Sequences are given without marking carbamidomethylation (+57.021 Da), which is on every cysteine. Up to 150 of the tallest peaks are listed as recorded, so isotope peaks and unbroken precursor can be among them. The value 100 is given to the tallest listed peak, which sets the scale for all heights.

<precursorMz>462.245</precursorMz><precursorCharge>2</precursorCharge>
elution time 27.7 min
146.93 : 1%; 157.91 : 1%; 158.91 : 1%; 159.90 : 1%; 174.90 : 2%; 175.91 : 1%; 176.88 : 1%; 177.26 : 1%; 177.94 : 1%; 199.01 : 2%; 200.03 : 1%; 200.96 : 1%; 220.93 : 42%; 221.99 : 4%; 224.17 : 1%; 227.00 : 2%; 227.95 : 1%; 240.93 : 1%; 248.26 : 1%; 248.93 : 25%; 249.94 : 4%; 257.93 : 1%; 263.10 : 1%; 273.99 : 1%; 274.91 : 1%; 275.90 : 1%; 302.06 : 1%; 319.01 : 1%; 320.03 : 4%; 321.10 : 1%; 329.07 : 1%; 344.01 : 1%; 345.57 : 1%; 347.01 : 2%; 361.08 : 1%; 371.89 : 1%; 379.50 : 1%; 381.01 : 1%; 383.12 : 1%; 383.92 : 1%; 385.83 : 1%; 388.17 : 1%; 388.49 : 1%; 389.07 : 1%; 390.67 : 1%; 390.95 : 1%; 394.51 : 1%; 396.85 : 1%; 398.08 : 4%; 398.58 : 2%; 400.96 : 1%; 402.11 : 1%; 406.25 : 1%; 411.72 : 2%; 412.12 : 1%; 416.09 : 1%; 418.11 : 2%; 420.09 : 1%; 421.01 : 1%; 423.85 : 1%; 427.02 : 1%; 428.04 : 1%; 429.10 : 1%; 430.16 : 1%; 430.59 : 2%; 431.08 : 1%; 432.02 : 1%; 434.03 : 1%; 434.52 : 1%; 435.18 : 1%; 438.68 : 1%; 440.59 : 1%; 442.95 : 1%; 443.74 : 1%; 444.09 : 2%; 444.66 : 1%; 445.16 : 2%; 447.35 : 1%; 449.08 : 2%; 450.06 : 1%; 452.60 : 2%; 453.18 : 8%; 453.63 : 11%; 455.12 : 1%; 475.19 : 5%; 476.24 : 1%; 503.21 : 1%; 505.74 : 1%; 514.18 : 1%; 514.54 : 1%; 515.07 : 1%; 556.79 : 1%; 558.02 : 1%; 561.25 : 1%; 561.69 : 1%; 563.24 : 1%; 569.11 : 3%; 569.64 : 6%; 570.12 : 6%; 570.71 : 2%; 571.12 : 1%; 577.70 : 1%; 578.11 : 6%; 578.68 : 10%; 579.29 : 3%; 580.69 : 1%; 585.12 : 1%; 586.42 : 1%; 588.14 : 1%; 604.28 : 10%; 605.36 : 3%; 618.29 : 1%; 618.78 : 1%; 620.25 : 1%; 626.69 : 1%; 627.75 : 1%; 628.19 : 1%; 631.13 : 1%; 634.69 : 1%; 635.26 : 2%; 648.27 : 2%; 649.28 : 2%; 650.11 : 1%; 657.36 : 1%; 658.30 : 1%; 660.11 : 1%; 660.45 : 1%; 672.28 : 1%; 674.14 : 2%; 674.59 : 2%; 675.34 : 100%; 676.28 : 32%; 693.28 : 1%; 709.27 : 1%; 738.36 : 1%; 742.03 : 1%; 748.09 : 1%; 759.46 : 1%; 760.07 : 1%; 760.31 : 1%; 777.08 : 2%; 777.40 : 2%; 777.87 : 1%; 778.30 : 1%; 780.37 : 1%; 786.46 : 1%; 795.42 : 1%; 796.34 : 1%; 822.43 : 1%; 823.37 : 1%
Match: TFAESLQK
Estimated confidence: 99%
Mods: none | Molecular formula: C41H66N10O14 | Calculated mass: 922.4760 Da | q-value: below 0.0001 | Neutral mass: 922.475 Da | Stretches of unproven order: T1-F2, S5-K8
Ion assignments: 220.93 is a2; 248.93 is b2; 320.03 is b3; 449.08 is b4; 450.06 is b4 13C; 453.18 is p-H2O^2; 475.19 is y4; 476.24 is y4 13C; 604.28 is y5; 605.36 is y5 13C; 675.34 is y6; 676.28 is y6 13C

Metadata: organism=Rhizobium cf. leguminosarum. Sample details: material: whole cell lysate; treatment: sulfoquinovose. Digest: trypsin. Acquisition: CID on LTQ Orbitrap Elite. Fragment m/z values are accurate only to about 0.5.